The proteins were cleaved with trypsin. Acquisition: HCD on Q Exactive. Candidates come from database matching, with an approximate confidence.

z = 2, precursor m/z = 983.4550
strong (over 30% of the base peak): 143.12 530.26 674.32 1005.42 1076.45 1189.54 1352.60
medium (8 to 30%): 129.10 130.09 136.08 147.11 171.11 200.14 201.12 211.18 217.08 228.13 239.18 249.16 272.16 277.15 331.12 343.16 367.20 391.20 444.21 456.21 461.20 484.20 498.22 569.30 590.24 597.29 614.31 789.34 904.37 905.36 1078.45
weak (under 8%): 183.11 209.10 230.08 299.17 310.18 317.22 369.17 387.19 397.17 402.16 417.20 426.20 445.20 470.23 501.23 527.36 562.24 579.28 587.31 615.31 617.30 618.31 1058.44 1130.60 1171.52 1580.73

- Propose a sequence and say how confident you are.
  AVTDNLYIATDDGSYGYK
Certainty: near certain
Not ruled out: none

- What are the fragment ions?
  129.10 is y1-H2O, 130.09 is y1-NH3, 136.08 is immonium Y, 143.12 is a2, 147.11 is y1, 171.11 is b2, 183.11 is int(VT-H2O), 200.14 is int(NL-CO), 201.12 is int(VT), 217.08 is int(TD), 228.13 is int(NL), 230.08 is int(DN), 249.16 is int(LY-CO), 272.16 is b3, 277.15 is int(LY), 310.18 is y2, 331.12 is int(TDN), 343.16 is int(DNL), 367.20 is y3, 369.17 is b4-H2O, 387.19 is b4, 391.20 is int(NLY), 444.21 is int(TDNL), 484.20 is b5-NH3, 501.23 is b5, 530.26 is y4, 597.29 is b6-NH3, 614.31 is b6, 617.30 is y5, 674.32 is y6, 789.34 is y7, 904.37 is y8, 1005.42 is y9, 1058.44 is y10-H2O, 1076.45 is y10, 1171.52 is y11-H2O, 1189.54 is y11, 1352.60 is y12

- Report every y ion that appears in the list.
  y1, y2, y3, y4, y5, y6, y7, y8, y9, y10, y11 and y12.